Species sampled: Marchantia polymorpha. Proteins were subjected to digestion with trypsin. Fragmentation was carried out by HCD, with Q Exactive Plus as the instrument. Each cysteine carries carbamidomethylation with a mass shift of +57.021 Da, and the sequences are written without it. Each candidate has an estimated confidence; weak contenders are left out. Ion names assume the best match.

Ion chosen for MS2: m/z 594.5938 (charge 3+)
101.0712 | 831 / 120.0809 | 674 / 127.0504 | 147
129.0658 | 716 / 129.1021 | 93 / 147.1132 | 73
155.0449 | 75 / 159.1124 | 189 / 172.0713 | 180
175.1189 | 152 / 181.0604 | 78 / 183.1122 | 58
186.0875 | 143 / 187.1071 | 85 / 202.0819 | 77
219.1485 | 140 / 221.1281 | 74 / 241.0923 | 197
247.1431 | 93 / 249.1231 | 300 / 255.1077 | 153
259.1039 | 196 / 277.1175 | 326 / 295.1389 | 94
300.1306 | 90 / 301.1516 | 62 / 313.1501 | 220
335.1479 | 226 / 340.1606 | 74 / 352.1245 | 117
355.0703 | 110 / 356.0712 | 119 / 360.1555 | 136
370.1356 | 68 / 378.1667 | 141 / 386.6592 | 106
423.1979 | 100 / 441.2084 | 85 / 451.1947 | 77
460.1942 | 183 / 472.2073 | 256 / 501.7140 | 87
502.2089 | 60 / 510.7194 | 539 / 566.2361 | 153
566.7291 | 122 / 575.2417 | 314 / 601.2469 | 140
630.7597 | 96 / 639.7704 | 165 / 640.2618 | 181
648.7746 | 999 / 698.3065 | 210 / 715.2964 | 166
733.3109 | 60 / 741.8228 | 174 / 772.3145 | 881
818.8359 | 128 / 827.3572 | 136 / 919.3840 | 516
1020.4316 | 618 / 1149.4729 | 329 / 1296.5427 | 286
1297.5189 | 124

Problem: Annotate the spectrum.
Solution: 101.0712 -> a2, 120.0809 -> imm F, 129.0658 -> b2, 159.1124 -> int SV-28, 172.0713 -> int GN, 175.1189 -> y1, 186.0875 -> b3, 187.1071 -> int SV, 202.0819 -> int NS, 219.1485 -> int VF-28, 221.1281 -> int TF-28, 241.0923 -> int GNS-18, 247.1431 -> int VF, 249.1231 -> int TF, 259.1039 -> int GNS, 277.1175 -> int FE, 300.1306 -> b4, 301.1516 -> int NSV, 335.1479 -> y2, 360.1555 -> int FET-18, 370.1356 -> b5-17, 378.1667 -> int FET, 386.6592 -> y6^2+, 451.1947 -> y7-18^2+, 460.1942 -> y7^2+, 472.2073 -> y3, 501.7140 -> y8-18^2+, 502.2089 -> y8-17^2+, 510.7194 -> y8^2+, 566.2361 -> y9-18^2+, 566.7291 -> y9-17^2+, 575.2417 -> y9^2+, 601.2469 -> y4, 639.7704 -> y10-18^2+, 640.2618 -> y10-17^2+, 648.7746 -> y10^2+, 698.3065 -> y11^2+, 715.2964 -> y5, 733.3109 -> y12-17^2+, 741.8228 -> y12^2+, 772.3145 -> y6, 818.8359 -> y14-17^2+, 827.3572 -> y14^2+, 919.3840 -> y7, 1020.4316 -> y8, 1149.4729 -> y9, 1296.5427 -> y10

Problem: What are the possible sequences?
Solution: {"GAGNSVFETFGNEHCR": "99%"}

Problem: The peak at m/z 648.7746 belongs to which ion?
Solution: Peak at m/z 648.7746, assigned y10^2+: the last 10 residues (FETFGNEHCR), charge 2+.

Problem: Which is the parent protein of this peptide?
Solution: Uncharacterized protein (Mp_3g13500, A0AAF6B0F5), residues 209 to 224; the same sequence is also encoded elsewhere (other genes: 5).

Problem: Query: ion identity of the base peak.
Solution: You are looking at y10^2+ at m/z 648.7746, which corresponds to the last 10 residues (FETFGNEHCR), charge 2+.

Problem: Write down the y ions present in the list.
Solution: y1, y2, y3, y4, y5, y6, y7, y8, y9, y10, y11, y12 and y14.